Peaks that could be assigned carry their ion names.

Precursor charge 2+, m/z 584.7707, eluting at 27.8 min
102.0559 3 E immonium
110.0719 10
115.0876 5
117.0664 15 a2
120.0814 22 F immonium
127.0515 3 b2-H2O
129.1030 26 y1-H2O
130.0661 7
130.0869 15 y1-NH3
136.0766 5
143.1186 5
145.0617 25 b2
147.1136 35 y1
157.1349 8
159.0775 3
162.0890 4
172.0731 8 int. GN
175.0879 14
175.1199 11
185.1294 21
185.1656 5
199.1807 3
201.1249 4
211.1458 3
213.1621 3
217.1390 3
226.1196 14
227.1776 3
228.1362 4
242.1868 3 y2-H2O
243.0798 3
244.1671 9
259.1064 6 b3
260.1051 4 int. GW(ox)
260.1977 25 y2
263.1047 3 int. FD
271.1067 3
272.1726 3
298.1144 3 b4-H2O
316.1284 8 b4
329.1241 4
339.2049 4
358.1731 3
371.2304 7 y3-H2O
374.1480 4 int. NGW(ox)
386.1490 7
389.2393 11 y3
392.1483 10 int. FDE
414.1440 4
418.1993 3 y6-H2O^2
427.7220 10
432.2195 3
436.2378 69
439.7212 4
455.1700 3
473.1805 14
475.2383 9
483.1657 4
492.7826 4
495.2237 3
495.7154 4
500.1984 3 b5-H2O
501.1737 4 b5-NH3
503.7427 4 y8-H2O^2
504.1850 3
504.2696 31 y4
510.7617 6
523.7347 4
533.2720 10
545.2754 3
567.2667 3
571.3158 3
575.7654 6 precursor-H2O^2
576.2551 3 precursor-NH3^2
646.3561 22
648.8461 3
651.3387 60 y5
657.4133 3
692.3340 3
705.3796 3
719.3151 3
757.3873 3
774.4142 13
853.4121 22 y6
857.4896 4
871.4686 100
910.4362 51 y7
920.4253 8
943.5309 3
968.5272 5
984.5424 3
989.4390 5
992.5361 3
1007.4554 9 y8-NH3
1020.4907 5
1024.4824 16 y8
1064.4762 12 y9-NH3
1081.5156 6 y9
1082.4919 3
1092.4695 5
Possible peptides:
1) SGNGW(ox)FDELK (90%)
Chemical formula: C52H73N13O18
Calculated mass: 1167.5197 Da
Bond coverage: 9 of 9
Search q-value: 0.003
Source protein: Heat resistance protein YfdX1 (C3Y92_06055, A0A4P6HIE6)
Location: 288-297
Observed mass: 1167.527 Da

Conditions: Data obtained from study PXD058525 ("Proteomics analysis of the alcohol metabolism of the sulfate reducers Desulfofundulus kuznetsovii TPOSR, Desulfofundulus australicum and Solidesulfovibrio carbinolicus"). Conditions of this sample: material: cells; genotype: wild type; treatment: electron donor: methanol; dose: 20 mM; medium: sulfate basal medium with cobalt and vitamin B12; time: mid-exponential phase. Digested with trypsin. Instrument: Orbitrap Exploris 480; fragmentation: HCD.